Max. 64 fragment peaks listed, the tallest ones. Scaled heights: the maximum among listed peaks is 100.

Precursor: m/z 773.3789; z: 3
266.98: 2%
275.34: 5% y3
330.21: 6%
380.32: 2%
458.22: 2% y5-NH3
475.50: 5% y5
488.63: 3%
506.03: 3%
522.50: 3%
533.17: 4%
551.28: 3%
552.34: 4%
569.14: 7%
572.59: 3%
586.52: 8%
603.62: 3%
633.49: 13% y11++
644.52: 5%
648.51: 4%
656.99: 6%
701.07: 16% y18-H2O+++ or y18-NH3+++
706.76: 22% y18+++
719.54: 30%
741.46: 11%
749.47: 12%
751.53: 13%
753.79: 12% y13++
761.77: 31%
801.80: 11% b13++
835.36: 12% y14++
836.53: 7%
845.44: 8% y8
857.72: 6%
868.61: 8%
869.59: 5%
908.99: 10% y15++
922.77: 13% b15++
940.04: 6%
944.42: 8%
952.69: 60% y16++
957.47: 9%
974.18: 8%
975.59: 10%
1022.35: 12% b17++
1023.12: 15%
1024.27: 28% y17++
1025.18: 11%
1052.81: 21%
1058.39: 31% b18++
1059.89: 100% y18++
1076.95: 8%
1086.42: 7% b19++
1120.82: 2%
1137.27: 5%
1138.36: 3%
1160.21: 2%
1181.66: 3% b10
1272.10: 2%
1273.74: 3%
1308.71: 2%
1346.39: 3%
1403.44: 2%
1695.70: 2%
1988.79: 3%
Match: AEAE[+14.0157]SM[+15.9949]YQIKYEELQSLAGK
Chance of being right: 80%
Could also be: AE[+14.0157]AESM[+15.9949]YQIKYEELQSLAGK, 10%
The site of the modification is ambiguous.
Protein: Keratin, type II cytoskeletal 8 (KRT8, P05787); Residues: 276-295; Protein's organism: Homo sapiens; Precursor neutral mass: 2317.115 Da

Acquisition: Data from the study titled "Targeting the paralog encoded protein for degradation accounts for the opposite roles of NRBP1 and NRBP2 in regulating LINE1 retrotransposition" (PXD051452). The specimen is from Homo sapiens. Sample conditions: strain: MCF-7; material: cells; extract: immunoprecipitate, in-gel trypsin digest. For digestion, trypsin was used. Expect fragment mass errors of up to 0.5 m/z.